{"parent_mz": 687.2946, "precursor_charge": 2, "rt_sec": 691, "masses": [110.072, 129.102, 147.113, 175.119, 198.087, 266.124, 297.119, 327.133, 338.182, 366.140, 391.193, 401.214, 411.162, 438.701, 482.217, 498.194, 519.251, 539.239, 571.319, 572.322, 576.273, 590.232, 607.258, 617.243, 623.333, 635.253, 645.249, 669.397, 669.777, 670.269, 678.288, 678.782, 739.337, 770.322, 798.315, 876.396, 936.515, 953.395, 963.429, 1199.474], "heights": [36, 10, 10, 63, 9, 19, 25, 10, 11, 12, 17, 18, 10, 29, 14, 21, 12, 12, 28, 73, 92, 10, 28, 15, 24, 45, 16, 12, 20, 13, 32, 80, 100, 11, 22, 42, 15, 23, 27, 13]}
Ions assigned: y1 +R 175.12, y3 +TD 391.19, y4 +Q 519.25, y5 +G 576.27, y6 +Y 739.34, y7 +H 876.40, y7++ 438.70, y8 +S 963.43, y8++ 482.22, y9++ +N 539.24, b3 +(-17.03)-QGQ 297.12, b4 +N 411.16, b5 +S 498.19, b6 +H 635.25, b7 +Y 798.32, b11 1199.47, b6-H2O 617.24, a6 607.26, a7 770.32, parent-H2O++ 678.29, parent-NH3++ 678.78, immonium H 110.07
Candidate: (-17.03)-QGQNSHYGQTDR [99%]
Modifications: cyclisation to pyroglutamate on the N-terminus | Formula: C55H80N20O22 | Share of listed intensity explained: 69% | Backbone bonds with an ion: 8 of 11 | Protein: Repetin (RPTN, Q6XPR3) | Observed mass: 1372.575 Da | Residues whose order the peaks leave open: Q1-Q3, T10-D11

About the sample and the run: Biological source: Homo sapiens. Enzyme: trypsin. Note that fragmentation was by HCD.